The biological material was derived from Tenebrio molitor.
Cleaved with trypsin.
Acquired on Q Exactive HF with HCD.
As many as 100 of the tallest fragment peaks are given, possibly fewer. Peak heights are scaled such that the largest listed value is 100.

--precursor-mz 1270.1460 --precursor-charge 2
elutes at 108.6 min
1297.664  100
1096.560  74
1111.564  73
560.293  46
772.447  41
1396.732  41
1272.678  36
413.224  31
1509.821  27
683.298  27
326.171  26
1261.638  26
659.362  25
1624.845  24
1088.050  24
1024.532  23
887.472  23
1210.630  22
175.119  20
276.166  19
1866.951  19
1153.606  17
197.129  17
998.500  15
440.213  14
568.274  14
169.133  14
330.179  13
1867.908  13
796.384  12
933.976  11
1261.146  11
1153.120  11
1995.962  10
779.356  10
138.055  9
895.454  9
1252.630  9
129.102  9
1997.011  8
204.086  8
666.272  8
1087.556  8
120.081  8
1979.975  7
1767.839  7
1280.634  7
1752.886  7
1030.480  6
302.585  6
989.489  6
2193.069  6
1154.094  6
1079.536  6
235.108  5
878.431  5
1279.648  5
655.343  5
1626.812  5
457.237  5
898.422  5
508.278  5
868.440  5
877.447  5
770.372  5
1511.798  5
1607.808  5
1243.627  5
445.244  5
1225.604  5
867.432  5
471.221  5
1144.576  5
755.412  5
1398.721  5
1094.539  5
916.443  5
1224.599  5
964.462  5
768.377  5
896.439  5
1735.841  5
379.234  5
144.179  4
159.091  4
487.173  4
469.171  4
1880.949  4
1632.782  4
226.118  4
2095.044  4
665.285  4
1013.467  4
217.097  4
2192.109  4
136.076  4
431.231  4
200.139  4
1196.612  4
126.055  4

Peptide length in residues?
It contains 22 residues.

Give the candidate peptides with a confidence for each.
FSLPVENQDLVSVSHDIVFHTR, high

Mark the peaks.
120.081 [imm F], 169.133 [int(PV-CO)], 175.119 [y1], 197.129 [int(PV)], 217.097 [b2-H2O], 235.108 [b2], 276.166 [y2], 326.171 [int(PVE)], 330.179 [b3-H2O], 413.224 [y3], 440.213 [int(PVEN)], 445.244 [b4], 471.221 [int(VENQ)], 560.293 [y4], 568.274 [int(PVENQ)], 655.343 [b6-H2O], 659.362 [y5], 683.298 [int(PVENQD)], 755.412 [y13++], 770.372 [b7-NH3], 772.447 [y6], 868.440 [y15-NH3++], 887.472 [y7], 898.422 [b8-NH3], 933.976 [y16++], 989.489 [y17-H2O++], 998.500 [y17++], 1013.467 [b9-NH3], 1024.532 [y8], 1030.480 [b9], 1087.556 [y19-H2O++], 1088.050 [y19-NH3++], 1094.539 [y9-NH3], 1096.560 [y19++], 1111.564 [y9], 1144.576 [y20-NH3++], 1196.612 [y21++], 1210.630 [y10], 1225.604 [b11-NH3], 1261.146 [precursor-H2O++], 1261.638 [precursor-NH3++], 1279.648 [y11-H2O], 1280.634 [y11-NH3], 1297.664 [y11], 1396.732 [y12], 1509.821 [y13], 1607.808 [y14-NH3], 1624.845 [y14], 1752.886 [y15], 1767.839 [b16], 1866.951 [y16], 1880.949 [b17], 2095.044 [y18], 2192.109 [y19]

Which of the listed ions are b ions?
b2, b4, b9, b16 and b17.

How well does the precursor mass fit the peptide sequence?
Calculated m/z 1270.1506 implies an error of -3.6 ppm.